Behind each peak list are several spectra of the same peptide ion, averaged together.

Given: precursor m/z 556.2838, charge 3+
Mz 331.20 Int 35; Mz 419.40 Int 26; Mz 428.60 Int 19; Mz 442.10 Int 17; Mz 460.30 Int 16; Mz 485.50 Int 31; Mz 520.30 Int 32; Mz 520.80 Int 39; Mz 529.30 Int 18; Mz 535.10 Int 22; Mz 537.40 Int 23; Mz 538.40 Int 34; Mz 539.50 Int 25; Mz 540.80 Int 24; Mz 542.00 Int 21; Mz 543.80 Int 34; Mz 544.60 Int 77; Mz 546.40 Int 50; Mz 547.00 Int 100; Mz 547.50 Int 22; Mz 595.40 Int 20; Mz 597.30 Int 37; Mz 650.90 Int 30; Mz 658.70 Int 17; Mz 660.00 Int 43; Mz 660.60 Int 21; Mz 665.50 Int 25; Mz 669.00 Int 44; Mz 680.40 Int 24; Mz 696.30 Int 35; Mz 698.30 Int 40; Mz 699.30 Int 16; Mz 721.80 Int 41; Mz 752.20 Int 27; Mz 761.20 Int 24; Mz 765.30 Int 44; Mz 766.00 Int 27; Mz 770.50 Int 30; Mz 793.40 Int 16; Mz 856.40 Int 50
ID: HSIFVNIC(cam)VHEPSK
Est. probability: 0.99
Not ruled out: nothing close
Modifications: carbamidomethylation on C8
Elemental formula: C74H115N21O21S
Intensity explained: 41%
Bond coverage: 10 of 13
Protein: Probable hydrolase nit2 (nit2, O94660)
Location: 76-89
Species: Schizosaccharomyces pombe
Identified fragments: 856.40 y7 | 669.00 b11++ | 765.30 y13++ | 721.80 y12++ | 698.30 b6 | 597.30 y5 | 696.30 y6 | 331.20 y3 | 485.50 y8++ | 665.50 y11++ | 761.20 b13++ | 680.40 b6-H2O | 595.40 b10-H2O++ | 428.60 y7++ | 460.30 y4 | 699.30 b6 13C | 793.40 b7-H2O

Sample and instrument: Derived from Schizosaccharomyces pombe. The peptide ions were fragmented by CID. The fragment scans are low resolution (about ±0.5 m/z).